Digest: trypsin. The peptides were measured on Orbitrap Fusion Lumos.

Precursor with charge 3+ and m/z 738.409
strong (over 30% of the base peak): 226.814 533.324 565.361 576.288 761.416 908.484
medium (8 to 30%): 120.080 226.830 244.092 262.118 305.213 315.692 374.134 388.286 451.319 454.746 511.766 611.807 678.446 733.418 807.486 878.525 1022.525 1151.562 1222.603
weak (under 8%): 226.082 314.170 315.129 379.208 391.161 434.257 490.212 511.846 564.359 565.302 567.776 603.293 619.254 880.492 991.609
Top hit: [TMTpro]-T[Formyl]VPMFNEALAELNK[TMTpro]
How sure: probable, 90%
Calculated mass: 2212.2059 Da
Cleavages seen: 12 of 13
Neutral mass: 2212.205 Da
Residues whose order the peaks leave open: P3-M4
Peak annotations: 120.080 is F immonium | 226.082 is NE-H2O internal | 244.092 is NE internal | 262.118 is FN internal | 305.213 is tag ion | 314.170 is EAL internal | 315.129 is NEA internal | 391.161 is FNE internal | 434.257 is b1 | 451.319 is y1 | 490.212 is PMFN internal | 533.324 is b2 | 565.361 is y2 | 619.254 is PMFNE internal | 678.446 is y3 | 733.418 is a4 | 761.416 is b4 | 807.486 is y4 | 878.525 is y5 | 880.492 is a5 | 908.484 is b5 | 991.609 is y6 | 1022.525 is b6 | 1151.562 is b7 | 1222.603 is b8